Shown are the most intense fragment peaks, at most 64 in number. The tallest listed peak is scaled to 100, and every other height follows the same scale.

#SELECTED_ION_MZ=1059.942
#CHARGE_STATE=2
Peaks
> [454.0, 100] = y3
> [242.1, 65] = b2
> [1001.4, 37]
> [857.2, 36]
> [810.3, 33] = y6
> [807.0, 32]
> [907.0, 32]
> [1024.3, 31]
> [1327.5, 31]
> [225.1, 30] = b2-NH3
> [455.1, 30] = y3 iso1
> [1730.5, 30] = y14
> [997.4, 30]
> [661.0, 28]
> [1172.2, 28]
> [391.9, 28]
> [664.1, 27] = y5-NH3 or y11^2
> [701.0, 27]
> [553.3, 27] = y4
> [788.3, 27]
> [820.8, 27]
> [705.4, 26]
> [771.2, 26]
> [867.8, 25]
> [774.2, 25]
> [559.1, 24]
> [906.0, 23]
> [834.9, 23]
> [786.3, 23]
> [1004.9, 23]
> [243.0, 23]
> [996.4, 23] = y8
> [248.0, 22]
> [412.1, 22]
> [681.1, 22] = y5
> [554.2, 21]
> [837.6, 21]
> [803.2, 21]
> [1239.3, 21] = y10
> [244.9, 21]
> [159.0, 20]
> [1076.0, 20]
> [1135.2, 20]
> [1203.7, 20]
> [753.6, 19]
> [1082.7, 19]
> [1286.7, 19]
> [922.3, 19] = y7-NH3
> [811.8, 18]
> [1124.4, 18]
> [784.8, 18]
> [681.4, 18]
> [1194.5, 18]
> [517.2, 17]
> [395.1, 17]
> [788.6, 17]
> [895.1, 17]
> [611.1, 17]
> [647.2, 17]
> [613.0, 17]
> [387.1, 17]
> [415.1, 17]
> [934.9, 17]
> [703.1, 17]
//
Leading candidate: LQFEDC[Carbamidomethyl]SENGEEQVC[Carbamidomethyl]FK
ID confidence: 0.99
Monoisotopic mass: 2117.8670 Da; Cleavages seen: 8 of 16; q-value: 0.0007; Protein: Basic membrane lipoprotein (Tery_3674, Q10YD9); Location: 339-355; Protein's organism: Trichodesmium erythraeum

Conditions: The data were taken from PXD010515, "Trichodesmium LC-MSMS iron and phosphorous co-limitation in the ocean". This one is from Trichodesmium erythraeum IMS101. Sample details: strain: IMS101. Protease: trypsin. Data were collected on Orbitrap Fusion. Fragments were measured at unit resolution, so match them within 0.5 m/z.